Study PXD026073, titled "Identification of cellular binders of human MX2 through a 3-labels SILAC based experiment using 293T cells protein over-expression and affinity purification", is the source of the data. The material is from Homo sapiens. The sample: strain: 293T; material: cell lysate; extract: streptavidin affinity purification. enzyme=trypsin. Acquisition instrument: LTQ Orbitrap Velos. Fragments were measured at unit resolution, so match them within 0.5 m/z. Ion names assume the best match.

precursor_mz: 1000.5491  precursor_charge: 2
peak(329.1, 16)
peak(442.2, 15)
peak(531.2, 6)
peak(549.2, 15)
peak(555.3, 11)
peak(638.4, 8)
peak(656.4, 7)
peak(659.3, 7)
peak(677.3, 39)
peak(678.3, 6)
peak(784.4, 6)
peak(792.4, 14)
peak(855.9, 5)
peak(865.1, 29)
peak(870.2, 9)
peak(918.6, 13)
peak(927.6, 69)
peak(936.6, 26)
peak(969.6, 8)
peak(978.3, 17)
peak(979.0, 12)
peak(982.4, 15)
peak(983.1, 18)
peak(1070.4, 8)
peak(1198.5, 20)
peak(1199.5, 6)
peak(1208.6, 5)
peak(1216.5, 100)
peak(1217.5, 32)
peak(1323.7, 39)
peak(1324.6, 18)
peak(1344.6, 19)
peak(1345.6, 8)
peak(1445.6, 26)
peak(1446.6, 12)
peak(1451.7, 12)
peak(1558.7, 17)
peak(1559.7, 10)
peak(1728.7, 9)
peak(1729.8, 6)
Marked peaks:
1216.5	y11+
927.6	b17++
677.3	y6+
1323.7	b12+
1217.5	y11+ iso1
865.1	y16++
1445.6	y13+
1198.5	y11-H2O+
1344.6	y12+
1324.6	b12+ iso1
1558.7	y14+
329.1	b3+
549.2	y5+
442.2	b4+
792.4	y7+
1451.7	b13+
1446.6	y13+ iso1
555.3	b5+
1559.7	y14+ iso1
870.2	b16++
1728.7	y16+
1345.6	y12+ iso1
638.4	b6-H2O+
659.3	y6-H2O+
656.4	b6+
531.2	y5-H2O+
784.4	b7+
678.3	y6+ iso1
1729.8	y16+ iso1
1208.6	b11+
855.9	y16-H2O++
Assignment: [Carbamidomethyl]-TIGILTKPDLVDKGTEDK
Assignment confidence: leaning
Measured neutral mass: 1999.084 Da